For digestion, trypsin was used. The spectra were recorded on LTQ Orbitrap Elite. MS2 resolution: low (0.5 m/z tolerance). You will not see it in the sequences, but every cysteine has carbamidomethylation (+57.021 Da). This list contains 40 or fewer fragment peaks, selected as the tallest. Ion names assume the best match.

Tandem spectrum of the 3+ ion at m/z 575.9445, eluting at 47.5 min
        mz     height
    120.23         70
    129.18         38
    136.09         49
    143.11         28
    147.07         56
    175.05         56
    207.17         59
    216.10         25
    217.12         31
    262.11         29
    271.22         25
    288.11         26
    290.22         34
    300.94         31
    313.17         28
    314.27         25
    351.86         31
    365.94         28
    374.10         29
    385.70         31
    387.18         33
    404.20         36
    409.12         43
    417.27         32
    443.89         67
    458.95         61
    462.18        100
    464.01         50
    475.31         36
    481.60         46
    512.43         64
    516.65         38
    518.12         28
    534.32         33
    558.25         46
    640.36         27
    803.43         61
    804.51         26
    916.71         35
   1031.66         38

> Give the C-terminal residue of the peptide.
R = arginine.

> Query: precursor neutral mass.
Computed: 1724.812 Da. Method: (m/z − 1.00728) × 3.

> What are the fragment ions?
imm F (120.23); imm Y (136.09); a2 (147.07); y1 or b2 (175.05); y2 (262.11); b4 (409.12); y7(2+) (458.95); b9(2+) (462.18); y4 (512.43); y8(2+) (516.65); y13(3+) (518.12); y5 (640.36); y6 (803.43); y6 isotope (804.51); y7 (916.71); y8 (1031.66)

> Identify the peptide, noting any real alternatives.
SSFSTNADLYQHISR, probability 99%

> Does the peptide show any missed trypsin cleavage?
No missed cleavages.

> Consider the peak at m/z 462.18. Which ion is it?
m/z 462.18 corresponds to b9(2+), i.e. the first 9 residues (SSFSTNADL), charge 2+.

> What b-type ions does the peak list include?
b4 and b9.